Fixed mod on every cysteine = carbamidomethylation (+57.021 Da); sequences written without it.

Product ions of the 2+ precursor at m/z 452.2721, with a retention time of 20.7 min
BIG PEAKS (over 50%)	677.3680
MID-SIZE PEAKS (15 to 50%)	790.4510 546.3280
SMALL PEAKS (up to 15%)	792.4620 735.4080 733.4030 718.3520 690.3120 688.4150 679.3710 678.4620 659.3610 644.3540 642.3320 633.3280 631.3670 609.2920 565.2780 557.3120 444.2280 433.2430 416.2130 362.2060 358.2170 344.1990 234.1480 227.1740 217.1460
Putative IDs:
1) LLMLAQSK | very high
Modifications: none | Molecular formula: C40H74N10O11S | Monoisotopic mass: 902.5259 Da | Precursor error: +4.1 ppm | Matched intensity: 88% | Cleavages seen: 6 of 7 | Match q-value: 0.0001 | Neutral mass: 902.530 Da | Order not shown by the fragments: S7-K8
Fragment ions:
| m/z | ion |
|---|---|
| 227.1740 | b(2) |
| 234.1480 | y(2) |
| 344.1990 | y(3)-H2O |
| 358.2170 | b(3) |
| 362.2060 | y(3) |
| 416.2130 | y(4)-NH3 |
| 433.2430 | y(4) |
| 444.2280 | int(MLAQ) |
| 546.3280 | y(5) |
| 659.3610 | y(6)-H2O |
| 677.3680 | y(6) |
| 790.4510 | y(7) |

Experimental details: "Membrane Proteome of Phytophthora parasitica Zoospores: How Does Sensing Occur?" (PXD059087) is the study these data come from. The biological source of the sample is Phytophthora nicotianae. Recorded for this sample: material: zoospore flagella membrane fraction; time: zoospore stage; medium: V8 liquid medium, then 2% water agar for 7 days, zoospores released in water; extract: membrane-enriched (Mem-PER), SDS-PAGE gel band in-gel tryptic digest. Proteolytic enzyme: trypsin. Which instrument? timsTOF Pro.